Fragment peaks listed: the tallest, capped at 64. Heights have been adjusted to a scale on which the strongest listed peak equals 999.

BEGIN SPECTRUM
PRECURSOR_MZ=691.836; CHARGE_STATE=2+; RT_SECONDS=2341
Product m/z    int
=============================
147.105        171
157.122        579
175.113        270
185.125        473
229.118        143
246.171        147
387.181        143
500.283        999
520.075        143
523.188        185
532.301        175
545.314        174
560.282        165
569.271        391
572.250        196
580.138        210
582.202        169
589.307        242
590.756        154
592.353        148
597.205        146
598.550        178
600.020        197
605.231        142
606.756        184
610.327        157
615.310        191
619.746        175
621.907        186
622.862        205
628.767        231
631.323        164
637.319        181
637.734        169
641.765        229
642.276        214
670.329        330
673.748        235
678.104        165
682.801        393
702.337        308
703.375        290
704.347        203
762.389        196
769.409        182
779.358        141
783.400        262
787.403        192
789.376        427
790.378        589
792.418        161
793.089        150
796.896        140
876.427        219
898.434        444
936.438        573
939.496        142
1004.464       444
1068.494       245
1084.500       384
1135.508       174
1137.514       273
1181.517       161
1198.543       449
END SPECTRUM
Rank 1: ALNGEDLTYC(cam)VK, 0.99
Mods: carbamidomethylation on C10
Molecular formula: C59H95N15O21S
Theoretical neutral mass: 1381.6548 Da
Share of listed intensity explained: 18%
Backbone bonds with an ion: 6 of 11
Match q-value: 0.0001
Source protein: Gas41, putative (TGME49_215730, A0A125YVF1)
Residues: 95-106
Protein's organism: Toxoplasma gondii
Observed mass: 1381.657 Da
Residues whose order the peaks leave open: A1-L2, G4-E5, Y9-K12
Labelled peaks:
b2+	185.125
y4+	569.271
y5+	670.329
y6+	783.400
y7+	898.434
y9+	1084.500
y10-NH3+	1181.517
y10+	1198.543

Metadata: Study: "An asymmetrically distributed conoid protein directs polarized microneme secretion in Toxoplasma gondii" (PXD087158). Biological source: Toxoplasma gondii ME49. Biotinylated proteins enriched on streptavidin magnetic beads, separated by SDS-PAGE, in-gel reduced, alkylated and trypsin-digested; peptides analysed by LC-MS/MS on Orbitrap Astral and Orbitrap Eclipse. Sample conditions: extract: streptavidin enrichment of biotinylated proteins, in-gel tryptic digest. Proteins were cut into peptides with trypsin.